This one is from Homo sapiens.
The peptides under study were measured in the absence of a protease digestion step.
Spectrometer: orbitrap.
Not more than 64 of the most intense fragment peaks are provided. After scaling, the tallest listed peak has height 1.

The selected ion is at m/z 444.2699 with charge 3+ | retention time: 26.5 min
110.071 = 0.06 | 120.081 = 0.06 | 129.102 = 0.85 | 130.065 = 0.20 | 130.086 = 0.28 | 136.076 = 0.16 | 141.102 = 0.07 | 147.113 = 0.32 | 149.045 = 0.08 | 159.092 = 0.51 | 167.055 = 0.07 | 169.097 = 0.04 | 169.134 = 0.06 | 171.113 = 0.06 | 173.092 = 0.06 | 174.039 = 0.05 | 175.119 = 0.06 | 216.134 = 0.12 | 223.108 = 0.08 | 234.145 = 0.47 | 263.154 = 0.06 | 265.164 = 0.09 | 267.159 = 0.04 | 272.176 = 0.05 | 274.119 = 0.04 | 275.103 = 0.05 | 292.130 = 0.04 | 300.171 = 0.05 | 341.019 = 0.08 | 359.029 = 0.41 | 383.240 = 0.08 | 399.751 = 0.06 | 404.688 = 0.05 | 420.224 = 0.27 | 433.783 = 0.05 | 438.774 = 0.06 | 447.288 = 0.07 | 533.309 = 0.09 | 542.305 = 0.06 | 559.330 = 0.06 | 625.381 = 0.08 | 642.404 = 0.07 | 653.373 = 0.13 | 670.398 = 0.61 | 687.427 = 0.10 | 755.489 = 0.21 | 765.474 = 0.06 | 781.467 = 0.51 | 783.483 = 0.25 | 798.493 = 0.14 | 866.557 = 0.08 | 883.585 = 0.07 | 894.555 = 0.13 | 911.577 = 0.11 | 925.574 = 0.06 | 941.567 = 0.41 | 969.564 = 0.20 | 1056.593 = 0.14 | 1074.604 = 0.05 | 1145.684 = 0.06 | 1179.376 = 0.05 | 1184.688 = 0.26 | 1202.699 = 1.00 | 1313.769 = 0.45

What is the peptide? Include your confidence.
KGLRGSAKIWSK
Posterior probability: 99%

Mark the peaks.
1202.699 y(11)+, 129.102 y(1)-H2O+, 670.398 b(7)+, 781.467 b(8)-NH3+, 159.092 W immonium, 234.145 y(2)+, 147.113 y(1)+, 130.086 y(1)-NH3+, 420.224 y(3)+, 1184.688 b(11)+, 798.493 b(8)+, 894.555 b(9)-NH3+, 653.373 b(7)-NH3+, 216.134 y(2)-H2O+, 911.577 b(9)+, 533.309 y(4)+, 141.102 b(3)-H2O++, 883.585 a(9)+, 447.288 b(9)-H2O++, 642.404 a(7)+, 399.751 b(8)++, 171.113 GL internal, 1145.684 y(10)+, 300.171 IW internal, 272.176 IW-CO internal, 267.159 y(4)++, 274.119 WS internal, 169.097 b(2)-NH3+

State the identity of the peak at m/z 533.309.
The m/z 533.309 peak is y(4)+, meaning the last 4 residues (IWSK), charge 1+.